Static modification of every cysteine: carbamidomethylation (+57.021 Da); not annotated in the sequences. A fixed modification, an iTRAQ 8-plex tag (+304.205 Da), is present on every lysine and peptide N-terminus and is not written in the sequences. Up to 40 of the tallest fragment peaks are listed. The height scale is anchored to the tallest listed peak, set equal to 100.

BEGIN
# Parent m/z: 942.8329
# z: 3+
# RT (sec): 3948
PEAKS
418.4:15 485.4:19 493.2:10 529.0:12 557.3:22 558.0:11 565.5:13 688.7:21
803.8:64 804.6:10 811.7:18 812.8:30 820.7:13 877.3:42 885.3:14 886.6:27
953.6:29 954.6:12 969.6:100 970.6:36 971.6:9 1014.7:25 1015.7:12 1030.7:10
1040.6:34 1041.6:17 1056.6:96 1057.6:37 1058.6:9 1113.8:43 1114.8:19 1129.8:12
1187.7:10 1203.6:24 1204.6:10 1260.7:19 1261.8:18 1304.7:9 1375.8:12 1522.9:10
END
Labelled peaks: 969.6 -> y5 | 485.4 -> y5++ | 1056.6 -> y6 +S | 529.0 -> y6++ | 1203.6 -> y7 +F | 1304.7 -> y8 +T | 418.4 -> b1 +I | 886.6 -> b5 | 1014.7 -> b6 +Q | 1113.8 -> b7 +V | 1260.7 -> b8 +F | 1375.8 -> b9 +D | 688.7 -> b9++ | 1522.9 -> b10 +F | 812.8 -> b11++ +T | 803.8 -> b11-H2O++ | 877.3 -> b12-H2O++ | 970.6 -> y5 13C | 1015.7 -> b6 13C | 1057.6 -> y6 13C | 1114.8 -> b7 13C | 1204.6 -> y7 13C | 1261.8 -> b8 13C
Peptide: ILQNIQVFDFTFSP(ox)EEM(ox)K
ID confidence: 0.70

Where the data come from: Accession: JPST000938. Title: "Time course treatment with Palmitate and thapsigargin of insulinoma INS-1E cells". The sample originates from Rattus rattus. Sample conditions: material: INS-1E insulinoma cells; strain: INS-1E. The enzyme used for digestion was trypsin. MS2 spectra: CID, acquired on LTQ Orbitrap Velos. The fragment scans are low resolution (about ±0.5 m/z).